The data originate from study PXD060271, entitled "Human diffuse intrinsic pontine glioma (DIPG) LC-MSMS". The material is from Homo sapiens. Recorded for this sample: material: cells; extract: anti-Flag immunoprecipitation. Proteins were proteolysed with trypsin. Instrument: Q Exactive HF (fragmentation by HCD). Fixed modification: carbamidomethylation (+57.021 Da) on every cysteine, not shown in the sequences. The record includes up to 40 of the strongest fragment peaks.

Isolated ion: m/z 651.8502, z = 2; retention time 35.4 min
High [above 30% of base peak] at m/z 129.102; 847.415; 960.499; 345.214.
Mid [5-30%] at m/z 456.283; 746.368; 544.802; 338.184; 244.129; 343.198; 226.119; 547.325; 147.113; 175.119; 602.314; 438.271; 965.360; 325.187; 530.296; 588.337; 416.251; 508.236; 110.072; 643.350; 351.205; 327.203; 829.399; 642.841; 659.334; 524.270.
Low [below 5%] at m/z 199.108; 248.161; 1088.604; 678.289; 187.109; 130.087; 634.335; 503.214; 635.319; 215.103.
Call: VDKITSENAPTK
Probability: 99%
PTMs: none | Theoretical neutral mass: 1301.6827 Da | Mass error: +2.4 ppm | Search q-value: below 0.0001 | Source protein: Pleckstrin homology domain-containing family A member 5 (PLEKHA5, Q9HAU0) | Residues: 277-288 | Taxon: Homo sapiens | Precursor neutral mass: 1301.686 Da
Explained peaks:
mz,ion
147.11,y1
248.16,y2
345.21,y3
416.25,y4
530.30,y5
659.33,y6
746.37,y7
847.42,y8
960.50,y9
1088.60,y10
544.80,y10++
602.31,y11++
215.10,b2
343.20,b3
456.28,b4
129.10,y1-H2O
130.09,y1-NH3
327.20,y3-H2O
829.40,y8-H2O
325.19,b3-H2O
438.27,b4-H2O
187.11,a2
642.84,parent-H2O++
199.11,int(PT)
244.13,int(DK)